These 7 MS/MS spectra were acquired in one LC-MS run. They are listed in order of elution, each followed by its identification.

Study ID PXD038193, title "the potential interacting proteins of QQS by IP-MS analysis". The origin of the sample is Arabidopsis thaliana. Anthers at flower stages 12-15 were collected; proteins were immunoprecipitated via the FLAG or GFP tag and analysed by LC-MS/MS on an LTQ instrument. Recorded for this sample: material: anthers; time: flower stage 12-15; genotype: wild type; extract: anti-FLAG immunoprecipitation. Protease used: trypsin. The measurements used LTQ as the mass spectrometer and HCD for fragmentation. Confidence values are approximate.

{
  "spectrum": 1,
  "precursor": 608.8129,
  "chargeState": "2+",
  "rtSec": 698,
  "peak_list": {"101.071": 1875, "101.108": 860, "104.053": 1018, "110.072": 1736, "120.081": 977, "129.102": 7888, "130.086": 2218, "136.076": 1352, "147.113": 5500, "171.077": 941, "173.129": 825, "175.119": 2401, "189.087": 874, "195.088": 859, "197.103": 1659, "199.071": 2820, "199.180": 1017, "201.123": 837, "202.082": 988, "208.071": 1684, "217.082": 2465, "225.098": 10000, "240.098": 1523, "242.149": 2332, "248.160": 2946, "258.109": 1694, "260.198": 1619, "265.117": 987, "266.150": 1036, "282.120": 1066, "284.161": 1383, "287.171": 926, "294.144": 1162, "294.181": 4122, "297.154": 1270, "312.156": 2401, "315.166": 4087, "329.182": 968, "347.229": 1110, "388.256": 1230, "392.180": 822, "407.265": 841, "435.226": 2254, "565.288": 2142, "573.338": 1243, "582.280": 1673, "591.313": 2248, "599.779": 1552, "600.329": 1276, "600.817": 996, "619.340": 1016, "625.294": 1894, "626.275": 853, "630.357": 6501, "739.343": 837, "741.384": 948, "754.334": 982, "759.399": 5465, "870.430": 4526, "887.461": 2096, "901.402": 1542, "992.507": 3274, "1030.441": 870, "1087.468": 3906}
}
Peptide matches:
1) ESIQEGGQQLK [99%]
Backbone bonds with an ion: 8 of 10
Marked peaks: 101.07 imm. Q, 101.11 imm. K, 129.10 y1-H2O, 130.09 y1-NH3, 147.11 y1, 189.09 a2, 199.07 b2-H2O, 217.08 b2, 260.20 y2, 287.17 y5++, 312.16 b3-H2O, 329.18 int(SIQ), 388.26 y3, 435.23 y8-H2O++, 573.34 y5, 626.28 b6-H2O, 630.36 y6, 741.38 y7-H2O, 759.40 y7, 870.43 y8-NH3, 887.46 y8

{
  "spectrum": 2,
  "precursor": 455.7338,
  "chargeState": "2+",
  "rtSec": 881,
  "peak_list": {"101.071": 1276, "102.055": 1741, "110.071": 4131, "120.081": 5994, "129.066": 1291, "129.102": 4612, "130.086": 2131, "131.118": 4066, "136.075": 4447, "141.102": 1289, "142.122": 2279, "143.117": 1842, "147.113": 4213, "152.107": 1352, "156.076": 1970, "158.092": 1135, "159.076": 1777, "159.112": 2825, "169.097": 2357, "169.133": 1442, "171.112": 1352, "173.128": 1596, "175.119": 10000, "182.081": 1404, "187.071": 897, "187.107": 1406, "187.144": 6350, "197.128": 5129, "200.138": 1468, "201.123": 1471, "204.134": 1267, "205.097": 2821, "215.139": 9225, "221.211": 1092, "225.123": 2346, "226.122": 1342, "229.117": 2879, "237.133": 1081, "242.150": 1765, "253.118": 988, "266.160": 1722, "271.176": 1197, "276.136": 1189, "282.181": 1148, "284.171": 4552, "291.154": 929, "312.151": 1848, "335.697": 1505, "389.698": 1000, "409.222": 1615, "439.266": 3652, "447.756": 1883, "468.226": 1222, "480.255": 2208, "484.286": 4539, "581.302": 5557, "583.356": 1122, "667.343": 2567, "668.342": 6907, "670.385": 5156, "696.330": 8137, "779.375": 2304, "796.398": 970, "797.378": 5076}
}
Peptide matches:
1) LTDTAFSR [99%]
Backbone bonds with an ion: 6 of 7
Marked peaks: 120.08 imm. F, 158.09 y1-NH3, 175.12 y1, 187.14 a2, 197.13 b2-H2O, 215.14 b2, 291.15 y5++, 312.15 b3-H2O, 409.22 y3, 480.26 y4, 581.30 y5, 696.33 y6, 779.38 y7-H2O, 797.38 y7

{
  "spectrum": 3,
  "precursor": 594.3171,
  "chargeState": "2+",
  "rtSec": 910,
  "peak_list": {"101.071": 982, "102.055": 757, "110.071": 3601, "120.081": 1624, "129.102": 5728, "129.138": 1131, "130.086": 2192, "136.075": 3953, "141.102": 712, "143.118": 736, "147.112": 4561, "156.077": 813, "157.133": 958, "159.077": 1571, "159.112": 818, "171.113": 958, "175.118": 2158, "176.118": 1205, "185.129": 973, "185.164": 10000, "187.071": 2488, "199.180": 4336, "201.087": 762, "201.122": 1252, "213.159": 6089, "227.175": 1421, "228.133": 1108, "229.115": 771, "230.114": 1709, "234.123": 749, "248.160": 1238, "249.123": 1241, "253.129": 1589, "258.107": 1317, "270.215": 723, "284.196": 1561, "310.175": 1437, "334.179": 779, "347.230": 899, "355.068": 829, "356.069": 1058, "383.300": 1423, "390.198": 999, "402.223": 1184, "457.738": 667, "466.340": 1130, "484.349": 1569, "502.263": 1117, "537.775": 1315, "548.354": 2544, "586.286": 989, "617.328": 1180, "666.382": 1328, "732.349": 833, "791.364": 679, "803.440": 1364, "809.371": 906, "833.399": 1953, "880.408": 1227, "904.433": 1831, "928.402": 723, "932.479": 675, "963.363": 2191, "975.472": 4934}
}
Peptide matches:
1) VLAATDNLNEK [99%]
Backbone bonds with an ion: 7 of 10
Marked peaks: 102.06 imm. E, 129.10 y1-H2O, 130.09 y1-NH3, 147.11 y1, 185.16 a2, 213.16 b2, 284.20 b3, 390.20 y3, 617.33 y5, 732.35 y6, 833.40 y7, 904.43 y8, 975.47 y9
Likely interfering peptide: DAAEHTLAAYK, 2+, precursor 595.30. Ions: 187.07 b2, 258.11 b3, 310.18 y2, 666.38 y6, 803.44 y7, 809.37 b8, 880.41 b9, 932.48 y8

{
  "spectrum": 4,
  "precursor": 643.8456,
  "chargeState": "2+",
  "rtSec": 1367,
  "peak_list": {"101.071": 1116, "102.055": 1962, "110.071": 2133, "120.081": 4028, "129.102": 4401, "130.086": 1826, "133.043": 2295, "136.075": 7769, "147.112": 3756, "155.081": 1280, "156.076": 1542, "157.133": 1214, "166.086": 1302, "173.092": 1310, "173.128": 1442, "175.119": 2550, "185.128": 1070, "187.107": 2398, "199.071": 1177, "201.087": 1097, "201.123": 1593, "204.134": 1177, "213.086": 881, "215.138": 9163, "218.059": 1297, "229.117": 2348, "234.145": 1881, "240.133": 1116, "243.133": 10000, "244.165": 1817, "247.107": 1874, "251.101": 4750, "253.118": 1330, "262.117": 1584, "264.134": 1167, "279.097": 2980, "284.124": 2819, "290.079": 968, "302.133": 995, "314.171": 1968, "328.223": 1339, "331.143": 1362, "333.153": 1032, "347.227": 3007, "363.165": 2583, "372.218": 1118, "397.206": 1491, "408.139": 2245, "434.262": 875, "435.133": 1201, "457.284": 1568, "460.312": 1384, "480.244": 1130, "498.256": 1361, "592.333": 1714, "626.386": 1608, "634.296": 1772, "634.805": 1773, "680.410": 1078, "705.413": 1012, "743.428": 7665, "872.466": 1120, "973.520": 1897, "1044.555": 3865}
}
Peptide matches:
1) IEATEPADITVK [99%]
Backbone bonds with an ion: 7 of 11
Marked peaks: 102.06 imm. E, 129.10 y1-H2O, 130.09 y1-NH3, 147.11 y1, 215.14 a2, 243.13 b2, 284.12 int(PAD), 302.13 int(EAT), 314.17 b3, 347.23 y3, 372.22 y7++, 397.21 b4-H2O, 460.31 y4, 498.26 int(PADIT), 743.43 y7, 872.47 y8, 973.52 y9, 1044.56 y10

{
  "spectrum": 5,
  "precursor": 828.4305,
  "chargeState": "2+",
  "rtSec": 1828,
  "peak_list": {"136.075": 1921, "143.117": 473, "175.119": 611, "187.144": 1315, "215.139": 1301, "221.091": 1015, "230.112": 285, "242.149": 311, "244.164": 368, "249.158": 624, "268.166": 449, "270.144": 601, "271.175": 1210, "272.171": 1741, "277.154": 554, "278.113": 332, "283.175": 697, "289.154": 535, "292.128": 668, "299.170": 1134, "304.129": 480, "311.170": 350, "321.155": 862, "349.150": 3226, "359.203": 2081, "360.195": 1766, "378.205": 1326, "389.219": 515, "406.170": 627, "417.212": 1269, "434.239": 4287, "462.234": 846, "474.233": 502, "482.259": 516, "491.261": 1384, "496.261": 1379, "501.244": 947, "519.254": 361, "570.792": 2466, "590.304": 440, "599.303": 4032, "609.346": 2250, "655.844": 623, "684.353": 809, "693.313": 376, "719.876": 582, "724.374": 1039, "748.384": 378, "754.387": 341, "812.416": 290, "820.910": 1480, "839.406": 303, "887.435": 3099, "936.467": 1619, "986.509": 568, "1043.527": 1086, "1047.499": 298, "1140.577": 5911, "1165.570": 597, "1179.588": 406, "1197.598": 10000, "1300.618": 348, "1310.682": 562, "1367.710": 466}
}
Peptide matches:
1) TIYITQPTWGNHPK [90%]
Backbone bonds with an ion: 6 of 13
Marked peaks: 136.08 imm. Y, 187.14 a2, 215.14 b2, 244.16 y2, 360.20 b3-H2O, 378.21 b3, 839.41 y7, 936.47 y8, 1047.50 y9-NH3, 1165.57 y10

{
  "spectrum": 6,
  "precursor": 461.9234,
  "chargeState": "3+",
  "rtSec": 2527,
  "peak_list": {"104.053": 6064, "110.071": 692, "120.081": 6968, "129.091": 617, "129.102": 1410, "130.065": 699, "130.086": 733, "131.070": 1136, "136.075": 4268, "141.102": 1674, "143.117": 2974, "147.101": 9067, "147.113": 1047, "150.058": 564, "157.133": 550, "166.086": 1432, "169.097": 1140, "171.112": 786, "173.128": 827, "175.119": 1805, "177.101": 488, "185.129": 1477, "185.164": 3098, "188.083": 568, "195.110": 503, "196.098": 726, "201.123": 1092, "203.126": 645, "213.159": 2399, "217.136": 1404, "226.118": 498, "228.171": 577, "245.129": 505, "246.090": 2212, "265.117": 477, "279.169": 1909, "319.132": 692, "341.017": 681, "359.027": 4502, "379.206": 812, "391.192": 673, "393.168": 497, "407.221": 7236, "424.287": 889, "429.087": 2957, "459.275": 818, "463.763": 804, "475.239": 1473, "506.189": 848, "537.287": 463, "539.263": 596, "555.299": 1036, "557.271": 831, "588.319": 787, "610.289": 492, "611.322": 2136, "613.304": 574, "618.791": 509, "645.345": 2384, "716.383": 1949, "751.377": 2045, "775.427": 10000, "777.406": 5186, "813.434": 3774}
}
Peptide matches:
1) GGMIVLPAGIYHR [99%]
Backbone bonds with an ion: 8 of 12
Marked peaks: 104.05 imm. M, 110.07 imm. H, 136.08 imm. Y, 175.12 y1, 226.12 int(PAG), 246.09 b3, 407.22 y7++, 463.76 y8++, 475.24 y3, 588.32 y4, 645.35 y5, 716.38 y6, 813.43 y7

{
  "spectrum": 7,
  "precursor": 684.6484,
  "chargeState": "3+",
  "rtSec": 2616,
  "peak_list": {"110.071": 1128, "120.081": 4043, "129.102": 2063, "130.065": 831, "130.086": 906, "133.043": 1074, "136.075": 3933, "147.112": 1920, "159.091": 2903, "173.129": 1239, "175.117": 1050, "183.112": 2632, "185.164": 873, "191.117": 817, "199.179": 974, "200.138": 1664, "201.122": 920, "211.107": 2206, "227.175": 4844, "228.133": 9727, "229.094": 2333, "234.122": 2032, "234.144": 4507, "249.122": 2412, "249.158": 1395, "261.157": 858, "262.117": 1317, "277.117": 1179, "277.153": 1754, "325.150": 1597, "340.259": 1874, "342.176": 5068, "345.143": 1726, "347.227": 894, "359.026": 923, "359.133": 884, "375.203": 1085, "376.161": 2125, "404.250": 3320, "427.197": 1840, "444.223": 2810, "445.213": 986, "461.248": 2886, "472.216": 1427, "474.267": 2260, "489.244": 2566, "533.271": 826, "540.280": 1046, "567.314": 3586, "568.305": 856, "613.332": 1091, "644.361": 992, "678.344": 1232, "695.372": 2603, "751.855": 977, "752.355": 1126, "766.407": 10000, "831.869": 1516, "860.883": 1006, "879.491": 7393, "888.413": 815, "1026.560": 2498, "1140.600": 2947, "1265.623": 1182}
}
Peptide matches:
1) EFLC[+57.0215]SETMHC[+57.0215]LGIPTTR [90%]
Backbone bonds with an ion: 6 of 16
Marked peaks: 110.07 imm. H, 120.08 imm. F, 133.04 imm. C(cam), 175.12 y1, 249.12 a2, 277.12 b2, 474.27 y4, 644.36 y6, 751.86 y13++, 752.36 y13++ iso1, 831.87 y14++, 888.41 y15++
Likely interfering peptide: LNNFLAQYGISK, 2+, precursor 684.37. Ions: 147.11 y1, 228.13 b2, 234.14 y2, 342.18 b3, 347.23 y3, 404.25 y4, 489.24 b4, 567.31 y5, 695.37 y6, 766.41 y7, 879.49 y8, 1026.56 y9, 1140.60 y10